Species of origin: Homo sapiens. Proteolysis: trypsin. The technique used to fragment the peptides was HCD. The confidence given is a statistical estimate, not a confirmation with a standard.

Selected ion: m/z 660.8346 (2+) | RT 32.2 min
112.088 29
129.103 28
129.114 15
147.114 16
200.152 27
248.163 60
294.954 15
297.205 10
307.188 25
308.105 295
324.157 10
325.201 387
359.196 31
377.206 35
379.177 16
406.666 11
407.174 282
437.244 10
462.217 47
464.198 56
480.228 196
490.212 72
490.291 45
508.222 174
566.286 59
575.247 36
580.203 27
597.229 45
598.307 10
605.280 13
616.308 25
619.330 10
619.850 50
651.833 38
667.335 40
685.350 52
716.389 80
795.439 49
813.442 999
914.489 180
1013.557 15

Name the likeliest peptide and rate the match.
FC(cam)VTPPELETK (prob. 99%)

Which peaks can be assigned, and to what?
147.114 -> y1 | 248.163 -> y2 | 377.206 -> y3 | 490.291 -> y4 | 619.330 -> y5 | 716.389 -> y6 | 813.442 -> y7 | 914.489 -> y8 | 1013.557 -> y9 | 308.105 -> b2 | 407.174 -> b3 | 508.222 -> b4 | 605.280 -> b5 | 129.103 -> y1-H2O | 359.196 -> y3-H2O | 795.439 -> y7-H2O | 490.212 -> b4-H2O | 480.228 -> a4 | 651.833 -> precursor-H2O 2+ | 324.157 -> int(PPE) | 437.244 -> int(PPEL) | 566.286 -> int(PPELE) | 667.335 -> int(PPELET)

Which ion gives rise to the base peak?
At m/z 813.442: y7, corresponding to the last 7 residues (PPELETK), charge 1+.

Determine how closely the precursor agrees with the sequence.
Theoretical m/z = 660.8288, thus error = +8.7 ppm.

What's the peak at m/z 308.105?
The peak at m/z 308.105 is the ion b2, which here means the first 2 residues (FC), charge 1+.